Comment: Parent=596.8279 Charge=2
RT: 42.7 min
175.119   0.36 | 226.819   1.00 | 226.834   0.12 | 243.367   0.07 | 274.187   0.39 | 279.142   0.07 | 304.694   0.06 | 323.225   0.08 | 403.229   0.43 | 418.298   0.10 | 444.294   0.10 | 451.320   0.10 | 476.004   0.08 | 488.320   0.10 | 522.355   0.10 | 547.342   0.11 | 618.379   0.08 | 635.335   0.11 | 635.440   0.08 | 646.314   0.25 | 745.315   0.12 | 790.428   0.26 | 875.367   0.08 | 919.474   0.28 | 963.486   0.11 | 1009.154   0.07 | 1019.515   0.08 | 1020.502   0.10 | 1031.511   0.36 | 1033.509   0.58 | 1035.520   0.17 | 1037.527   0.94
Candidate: (+304.21)-LEAGDEVR
Certainty: confident
Elemental formula: C44[13C]7H86N12[15N]2O18; Bond coverage: 6 of 7; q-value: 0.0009; Neutral mass: 1191.641 Da; Order not fixed by the main ion series: G4-D5
Peak identities:
175.119   0.36 <y1+> | 226.819   1.00 <n/a> | 226.834   0.12 <n/a> | 243.367   0.07 <n/a> | 274.187   0.39 <y2+> | 279.142   0.07 <y5-H2O++> | 304.694   0.06 <n/a> | 323.225   0.08 <n/a> | 403.229   0.43 <y3+> | 418.298   0.10 <b1+> | 444.294   0.10 <n/a> | 451.320   0.10 <n/a> | 476.004   0.08 <n/a> | 488.320   0.10 <n/a> | 522.355   0.10 <n/a> | 547.342   0.11 <b2+> | 618.379   0.08 <b3+> | 635.335   0.11 <n/a> | 635.440   0.08 <n/a> | 646.314   0.25 <y6+> | 745.315   0.12 <n/a> | 790.428   0.26 <b5+> | 875.367   0.08 <n/a> | 919.474   0.28 <b6+> | 963.486   0.11 <n/a> | 1009.154   0.07 <n/a> | 1019.515   0.08 <n/a> | 1020.502   0.10 <n/a> | 1031.511   0.36 <n/a> | 1033.509   0.58 <n/a> | 1035.520   0.17 <n/a> | 1037.527   0.94 <n/a>

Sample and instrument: Proteins were proteolysed with trypsin. Data acquired on Orbitrap Fusion Lumos.